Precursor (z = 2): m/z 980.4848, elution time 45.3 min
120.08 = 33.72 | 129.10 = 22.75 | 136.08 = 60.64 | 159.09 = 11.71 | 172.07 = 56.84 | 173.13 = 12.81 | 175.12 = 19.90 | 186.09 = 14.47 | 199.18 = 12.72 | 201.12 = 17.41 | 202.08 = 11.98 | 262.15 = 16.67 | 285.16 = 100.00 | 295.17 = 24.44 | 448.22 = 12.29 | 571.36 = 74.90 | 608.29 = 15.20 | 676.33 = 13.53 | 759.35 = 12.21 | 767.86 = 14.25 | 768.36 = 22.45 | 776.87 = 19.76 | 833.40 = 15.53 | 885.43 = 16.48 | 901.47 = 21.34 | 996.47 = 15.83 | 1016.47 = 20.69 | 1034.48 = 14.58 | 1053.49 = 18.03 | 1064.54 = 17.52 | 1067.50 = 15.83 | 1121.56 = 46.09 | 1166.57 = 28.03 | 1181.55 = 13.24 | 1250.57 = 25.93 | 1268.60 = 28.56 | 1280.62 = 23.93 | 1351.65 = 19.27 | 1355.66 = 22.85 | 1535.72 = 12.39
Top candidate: NGIYAPHWNINANSLLY
How sure: very high
Molecular formula: C91H130N24O25 | Bond coverage: 9 of 16 | Neutral mass: 1958.955 Da | Peptide ends: one end was not made by the enzyme | Residues the ladder does not order: N1-G2, A5-N9, N13-S14, L16-Y17
Peak annotations:
| m/z | ion |
|---|---|
| 136.08 | immonium Y |
| 159.09 | immonium W |
| 172.07 | b2 |
| 173.13 | internal SL-CO |
| 186.09 | internal NA |
| 201.12 | internal SL |
| 202.08 | internal NS |
| 285.16 | b3 |
| 295.17 | y2 |
| 448.22 | b4 |
| 676.33 | b12²⁺ |
| 767.86 | b14-H2O²⁺ |
| 768.36 | b14-NH3²⁺ |
| 776.87 | b14²⁺ |
| 833.40 | b15²⁺ |
| 1053.49 | b9 |
| 1166.57 | b10 |
| 1280.62 | b11 |
| 1351.65 | b12 |
| 1535.72 | b14-NH3 |

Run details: The sample was digested using trypsin. Precursors were fragmented using HCD; instrument: Q Exactive HF.